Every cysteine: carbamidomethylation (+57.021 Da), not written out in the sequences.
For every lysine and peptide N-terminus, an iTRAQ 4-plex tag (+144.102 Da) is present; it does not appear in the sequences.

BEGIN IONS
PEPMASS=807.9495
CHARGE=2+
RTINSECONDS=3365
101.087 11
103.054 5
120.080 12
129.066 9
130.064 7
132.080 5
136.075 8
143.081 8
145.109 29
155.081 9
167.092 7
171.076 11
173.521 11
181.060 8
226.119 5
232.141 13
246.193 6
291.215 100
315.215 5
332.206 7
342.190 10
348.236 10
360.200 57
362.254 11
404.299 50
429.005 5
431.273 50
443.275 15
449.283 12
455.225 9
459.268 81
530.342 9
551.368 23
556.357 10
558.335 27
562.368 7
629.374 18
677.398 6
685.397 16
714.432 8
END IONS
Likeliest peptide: SQVVAGTNYFIK
ID confidence: 90%
Molecular formula: C69[13C]6H119N17[15N]2O20
Calculated mass: 1613.9021 Da
Error: -10.9 ppm
Bond coverage: 9 of 11
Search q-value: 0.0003
Protein: Cystatin-B (CSTB, P04080)
Residues: 45-56
Species: Homo sapiens
Neutral mass: 1613.884 Da
Stretches of unproven order: G6-N8
Matched peaks: Imm-F = 120.080 | int(AG) = 129.066 | Imm-Y = 136.075 | whole tag = 145.109 | b1 = 232.141 | y1 = 291.215 | a2 = 332.206 | b2-H2O = 342.190 | b2 = 360.200 | y2 = 404.299 | a3 = 431.273 | b3 = 459.268 | a4 = 530.342 | y3 = 551.368 | b4 = 558.335 | b5 = 629.374 | y4 = 714.432

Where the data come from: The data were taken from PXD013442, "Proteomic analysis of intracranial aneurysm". Taxon: Homo sapiens. Sample conditions: material: brain vessel tissue; groups in itraq mix: control and three intracranial aneurysm subgroups (pooled). Cleaved with trypsin. Fragmentation was carried out by HCD, with LTQ Orbitrap as the instrument.